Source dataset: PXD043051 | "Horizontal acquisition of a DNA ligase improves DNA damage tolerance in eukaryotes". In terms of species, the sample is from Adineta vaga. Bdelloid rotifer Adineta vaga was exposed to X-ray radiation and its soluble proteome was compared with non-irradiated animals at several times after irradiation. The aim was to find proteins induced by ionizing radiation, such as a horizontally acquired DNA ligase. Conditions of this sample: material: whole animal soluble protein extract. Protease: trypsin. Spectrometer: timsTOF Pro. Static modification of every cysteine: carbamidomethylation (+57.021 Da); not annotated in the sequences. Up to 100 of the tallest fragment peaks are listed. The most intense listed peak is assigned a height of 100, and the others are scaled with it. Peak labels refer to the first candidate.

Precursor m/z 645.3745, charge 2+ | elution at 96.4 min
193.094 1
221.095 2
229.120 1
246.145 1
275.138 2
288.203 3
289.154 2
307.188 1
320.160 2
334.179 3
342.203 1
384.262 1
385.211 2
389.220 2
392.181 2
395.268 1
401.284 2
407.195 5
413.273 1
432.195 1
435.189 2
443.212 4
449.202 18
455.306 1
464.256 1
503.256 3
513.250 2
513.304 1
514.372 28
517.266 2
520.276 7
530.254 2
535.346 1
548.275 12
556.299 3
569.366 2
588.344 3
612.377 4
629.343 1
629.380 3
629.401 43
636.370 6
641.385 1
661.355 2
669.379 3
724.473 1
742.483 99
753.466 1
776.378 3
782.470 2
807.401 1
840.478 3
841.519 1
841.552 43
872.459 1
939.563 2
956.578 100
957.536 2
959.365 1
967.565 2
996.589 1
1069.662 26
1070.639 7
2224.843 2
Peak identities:
- a2, 193.094
- b2, 221.095
- int(LD), 229.120
- y2, 288.203
- b3, 334.179
- int(IDI), 342.203
- y3-NH3, 384.262
- int(YLD), 392.181
- y3, 401.284
- int(DVID), 443.212
- b4, 449.202
- y4, 514.372
- a5, 520.276
- b5-H2O, 530.254
- b5, 548.275
- y5-NH3, 612.377
- y5, 629.401
- p-H2O(2+), 636.370
- b6, 661.355
- y6-H2O, 724.473
- y6, 742.483
- b7, 776.378
- y7, 841.552
- y8-NH3, 939.563
- y8, 956.578
- y9, 1069.662
Putative peptide: GYLDVIDILLR (50%); or GYLDVIDLLIR (50%)
The I/L forms fit the peaks equally well.
Measured neutral mass: 1288.734 Da